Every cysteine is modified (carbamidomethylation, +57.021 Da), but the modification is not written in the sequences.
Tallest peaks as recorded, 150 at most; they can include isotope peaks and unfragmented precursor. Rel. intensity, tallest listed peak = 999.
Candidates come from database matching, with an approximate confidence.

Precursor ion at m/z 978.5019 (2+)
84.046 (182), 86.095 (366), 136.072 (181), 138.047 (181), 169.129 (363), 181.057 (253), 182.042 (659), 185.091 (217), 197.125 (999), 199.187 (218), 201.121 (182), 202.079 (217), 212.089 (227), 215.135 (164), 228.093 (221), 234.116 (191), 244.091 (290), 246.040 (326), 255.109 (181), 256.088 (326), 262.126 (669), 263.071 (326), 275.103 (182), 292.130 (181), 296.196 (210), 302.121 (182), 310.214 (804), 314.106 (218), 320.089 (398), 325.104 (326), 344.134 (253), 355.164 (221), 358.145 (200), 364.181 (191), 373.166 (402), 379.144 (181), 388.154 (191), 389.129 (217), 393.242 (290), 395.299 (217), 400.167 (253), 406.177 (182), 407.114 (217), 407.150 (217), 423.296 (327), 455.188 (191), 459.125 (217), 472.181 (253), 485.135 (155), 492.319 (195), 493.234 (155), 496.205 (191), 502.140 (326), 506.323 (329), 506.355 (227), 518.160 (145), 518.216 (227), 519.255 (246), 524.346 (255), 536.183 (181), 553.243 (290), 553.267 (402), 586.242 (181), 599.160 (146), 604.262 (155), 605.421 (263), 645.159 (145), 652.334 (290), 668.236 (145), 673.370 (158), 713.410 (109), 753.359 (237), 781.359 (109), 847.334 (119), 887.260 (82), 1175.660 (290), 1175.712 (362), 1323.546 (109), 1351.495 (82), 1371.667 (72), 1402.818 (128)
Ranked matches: {"DM(+15.99)GSFNIPVIITVYQDK": "high, 90%"}
PTMs: oxidation on M2
Formula: C88H138N20O28S
Theoretical neutral mass: 1954.9710 Da
Precursor mass error: +9.3 ppm
Backbone bonds with an ion: 7 of 16
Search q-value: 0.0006
Protein match: Large ribosomal subunit protein uL11 (rplK, P66052)
Organism: Helicobacter pylori
Precursor neutral mass: 1954.989 Da
Assigned peaks: 84.046: immonium Q-NH3, 86.095: immonium L/I, 263.071: b2+, 320.089: b3+, 373.166: y3-NH3+, 536.183: b5-H2O+, 553.267: y4+, 652.334: y5+, 668.236: b6+, 1175.660: y10+, 1402.818: y12+

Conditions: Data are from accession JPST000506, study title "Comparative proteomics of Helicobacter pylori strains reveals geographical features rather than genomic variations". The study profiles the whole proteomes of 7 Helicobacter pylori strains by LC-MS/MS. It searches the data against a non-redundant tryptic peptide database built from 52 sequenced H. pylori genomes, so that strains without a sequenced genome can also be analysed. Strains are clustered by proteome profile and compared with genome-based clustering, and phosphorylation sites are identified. The peptides result from digestion with trypsin.